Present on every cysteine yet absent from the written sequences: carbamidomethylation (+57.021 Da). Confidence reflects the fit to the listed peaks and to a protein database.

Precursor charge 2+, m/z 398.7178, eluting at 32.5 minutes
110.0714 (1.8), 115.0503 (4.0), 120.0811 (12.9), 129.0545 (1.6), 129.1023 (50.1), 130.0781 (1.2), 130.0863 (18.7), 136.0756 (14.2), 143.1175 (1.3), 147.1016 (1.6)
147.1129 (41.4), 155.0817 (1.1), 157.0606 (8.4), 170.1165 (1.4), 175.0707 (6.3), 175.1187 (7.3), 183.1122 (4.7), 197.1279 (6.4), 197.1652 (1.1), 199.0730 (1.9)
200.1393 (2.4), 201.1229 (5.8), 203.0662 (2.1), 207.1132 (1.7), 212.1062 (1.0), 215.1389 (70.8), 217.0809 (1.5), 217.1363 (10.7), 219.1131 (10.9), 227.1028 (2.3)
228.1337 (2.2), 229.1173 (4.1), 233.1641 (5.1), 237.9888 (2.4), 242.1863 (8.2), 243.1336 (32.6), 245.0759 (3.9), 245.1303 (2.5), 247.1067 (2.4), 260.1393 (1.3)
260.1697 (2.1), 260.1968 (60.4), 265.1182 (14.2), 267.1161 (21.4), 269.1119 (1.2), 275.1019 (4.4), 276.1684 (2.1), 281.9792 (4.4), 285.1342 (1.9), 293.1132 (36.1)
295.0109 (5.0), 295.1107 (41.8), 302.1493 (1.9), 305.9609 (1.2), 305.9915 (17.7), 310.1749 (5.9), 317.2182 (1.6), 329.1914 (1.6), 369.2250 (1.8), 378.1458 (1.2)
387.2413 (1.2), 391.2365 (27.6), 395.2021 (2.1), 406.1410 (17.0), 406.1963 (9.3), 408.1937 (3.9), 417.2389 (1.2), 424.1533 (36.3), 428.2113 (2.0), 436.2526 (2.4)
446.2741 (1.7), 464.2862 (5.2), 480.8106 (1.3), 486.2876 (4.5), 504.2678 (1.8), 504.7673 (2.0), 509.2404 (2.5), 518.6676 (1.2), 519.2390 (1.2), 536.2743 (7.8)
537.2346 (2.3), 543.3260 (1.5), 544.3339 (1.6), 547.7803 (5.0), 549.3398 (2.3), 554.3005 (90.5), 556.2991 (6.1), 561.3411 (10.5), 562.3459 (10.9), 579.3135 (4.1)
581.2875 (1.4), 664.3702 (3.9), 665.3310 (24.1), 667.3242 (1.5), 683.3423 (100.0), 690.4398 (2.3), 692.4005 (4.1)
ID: IEYMIK
Est. probability: 98%
Molecular formula: C37H61N7O10S
Theoretical neutral mass: 795.4201 Da
Bond coverage: 5 of 5
Taxon: Homo sapiens
Order not shown by the fragments: none
Peaks accounted for: y1 (147.1129) | y2 (260.1968) | y3 (391.2365) | y4 (554.3005) | y5 (683.3423) | b2 (243.1336) | b3 (406.1963) | b4 (537.2346) | y1-H2O (129.1023) | y1-NH3 (130.0863) | y2-H2O (242.1863) | y5-H2O (665.3310) | a2 (215.1389) | a4 (509.2404) | int. MI-CO (217.1363) | int. MI (245.1303) | int. EY-CO (265.1182) | int. YM-CO (267.1161) | int. EY-H2O (275.1019) | int. EY (293.1132) | int. YM (295.1107) | int. EYM-H2O (406.1410) | int. YMI (408.1937) | int. EYM (424.1533) | Imm-Y (136.0756)

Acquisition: Biological source: Homo sapiens. Peptides were produced with trypsin as the protease. MS2 fragmentation method: HCD.